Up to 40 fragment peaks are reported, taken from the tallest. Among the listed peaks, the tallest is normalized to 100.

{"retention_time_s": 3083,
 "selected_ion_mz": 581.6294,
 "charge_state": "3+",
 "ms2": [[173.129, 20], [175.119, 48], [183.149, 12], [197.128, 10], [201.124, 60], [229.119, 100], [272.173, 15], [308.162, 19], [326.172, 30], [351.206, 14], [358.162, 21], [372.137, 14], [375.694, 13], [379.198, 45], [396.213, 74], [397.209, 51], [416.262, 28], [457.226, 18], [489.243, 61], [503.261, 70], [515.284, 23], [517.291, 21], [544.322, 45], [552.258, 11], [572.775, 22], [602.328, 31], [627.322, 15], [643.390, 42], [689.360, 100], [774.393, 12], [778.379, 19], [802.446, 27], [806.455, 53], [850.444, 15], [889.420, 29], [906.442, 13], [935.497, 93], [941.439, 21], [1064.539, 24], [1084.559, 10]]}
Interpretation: KKDNEYYISLGQER
Posterior probability: 99%
Formula: C76H119N21O26 | Monoisotopic mass: 1741.8635 Da | Intensity explained: 24% | Bond coverage: 7 of 13 | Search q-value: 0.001 | Protein match: Uncharacterized protein (101735573, A0A8R1WKW4) | Residues: 167-180 | Order taken from the database: K1-E5, G11-E13
What each peak is:
m/z 175.119: y1+
m/z 308.162: b5++
m/z 489.243: y4+
m/z 602.328: y5+
m/z 689.360: y6+
m/z 778.379: b6+
m/z 802.446: y7+
m/z 941.439: b7+

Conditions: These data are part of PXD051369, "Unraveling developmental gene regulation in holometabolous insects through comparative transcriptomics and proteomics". Sample species: Bombyx mori. Sample details: material: whole animal; time: pupa, day 3 post-pupation; stage: pupa. Protease used: trypsin. MS/MS on Orbitrap Exploris 480, fragmentation by HCD.